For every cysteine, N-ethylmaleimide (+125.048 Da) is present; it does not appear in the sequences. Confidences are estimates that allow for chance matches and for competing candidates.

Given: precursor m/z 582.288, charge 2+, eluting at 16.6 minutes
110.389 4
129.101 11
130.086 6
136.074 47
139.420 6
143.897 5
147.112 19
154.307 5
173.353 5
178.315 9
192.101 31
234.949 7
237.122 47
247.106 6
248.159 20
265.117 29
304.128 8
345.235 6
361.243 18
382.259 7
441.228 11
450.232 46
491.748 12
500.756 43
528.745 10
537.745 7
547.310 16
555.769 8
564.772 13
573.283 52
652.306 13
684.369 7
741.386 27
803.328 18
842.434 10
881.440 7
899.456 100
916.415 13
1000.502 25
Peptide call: YTGTGHADITK (99%)
PTMs: none | Calculated monoisotopic mass: 1162.5619 Da | Intensity explained: 82% | Bond coverage: 9 of 10 | Residues the ladder does not order: A7-D8
Assigned peaks:
110.389 4 none
129.101 11 y1-H2O
130.086 6 y1-NH3
136.074 47 imm(Y)
139.420 6 none
143.897 5 none
147.112 19 y1
154.307 5 none
173.353 5 none
178.315 9 none
192.101 31 none
234.949 7 none
237.122 47 a2
247.106 6 b2-H2O
248.159 20 y2
265.117 29 b2
304.128 8 b3-H2O
345.235 6 none
361.243 18 y3
382.259 7 none
441.228 11 y9-H2O(2+)
450.232 46 y9(2+)
491.748 12 y10-H2O(2+)
500.756 43 y10(2+)
528.745 10 none
537.745 7 none
547.310 16 y5
555.769 8 none
564.772 13 none
573.283 52 precursor-H2O(2+)
652.306 13 none
684.369 7 y6
741.386 27 y7
803.328 18 b8
842.434 10 y8
881.440 7 y9-H2O
899.456 100 y9
916.415 13 b9
1000.502 25 y10

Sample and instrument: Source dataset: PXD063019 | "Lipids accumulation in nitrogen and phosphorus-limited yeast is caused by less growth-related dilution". Organisms in this study: Yarrowia lipolytica and Rhodotorula toruloides. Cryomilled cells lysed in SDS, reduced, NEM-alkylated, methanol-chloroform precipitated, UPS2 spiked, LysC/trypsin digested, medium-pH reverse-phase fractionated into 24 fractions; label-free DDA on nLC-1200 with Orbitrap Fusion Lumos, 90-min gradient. Sample details: strain: IFO0880; material: cells; method: label-free data-dependent acquisition, Orbitrap Fusion Lumos. Digested with trypsin. The experiment used HCD for fragmentation.